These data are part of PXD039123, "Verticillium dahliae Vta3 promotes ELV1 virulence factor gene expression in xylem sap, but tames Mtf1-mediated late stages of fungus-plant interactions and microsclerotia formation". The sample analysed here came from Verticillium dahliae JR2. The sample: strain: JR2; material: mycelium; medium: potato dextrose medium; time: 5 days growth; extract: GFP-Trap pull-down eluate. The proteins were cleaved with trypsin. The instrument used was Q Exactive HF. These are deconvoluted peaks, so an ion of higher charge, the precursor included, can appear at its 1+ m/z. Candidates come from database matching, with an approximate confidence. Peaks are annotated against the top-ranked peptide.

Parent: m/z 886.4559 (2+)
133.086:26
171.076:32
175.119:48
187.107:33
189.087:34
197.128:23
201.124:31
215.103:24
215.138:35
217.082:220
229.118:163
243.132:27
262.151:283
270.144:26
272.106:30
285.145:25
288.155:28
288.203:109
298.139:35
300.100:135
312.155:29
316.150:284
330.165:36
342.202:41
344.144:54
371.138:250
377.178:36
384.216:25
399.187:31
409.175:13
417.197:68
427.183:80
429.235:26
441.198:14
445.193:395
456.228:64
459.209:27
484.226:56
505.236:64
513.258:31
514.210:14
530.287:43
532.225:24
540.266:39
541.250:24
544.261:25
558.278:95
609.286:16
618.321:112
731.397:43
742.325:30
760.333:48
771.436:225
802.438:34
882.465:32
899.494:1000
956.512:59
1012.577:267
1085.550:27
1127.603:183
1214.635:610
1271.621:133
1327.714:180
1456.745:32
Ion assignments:
175.119 → y1 +R
262.151 → y2 +S
377.178 → y3 +D
505.236 → y4 +Q
618.321 → y5 +L
731.397 → y6 +L
802.438 → y7 +A
899.494 → y8 +P
1012.577 → y9 +L
1127.603 → y10 +D
1214.635 → y11 +S
1327.714 → y12 +I
217.082 → b2 +TD
316.150 → b3 +V
445.193 → b4 +E
558.278 → b5 +I
760.333 → b7 +SD
882.465 → y8-17
298.139 → b3-18
427.183 → b4-18
540.266 → b5-18
742.325 → b7-18
189.087 → a2
288.155 → a3
417.197 → a4
187.107 → internal DV-28
201.124 → internal IS
215.103 → internal DV
215.138 → internal EI-28
229.118 → internal VE
243.132 → internal EI
312.155 → internal EIS-18
330.165 → internal EIS
342.202 → internal VEI
344.144 → internal DVE
429.235 → internal VEIS
Sequence: TDVEISDLPALLQDSR (99%)
Modifications: none
Precursor mass error: -1.5 ppm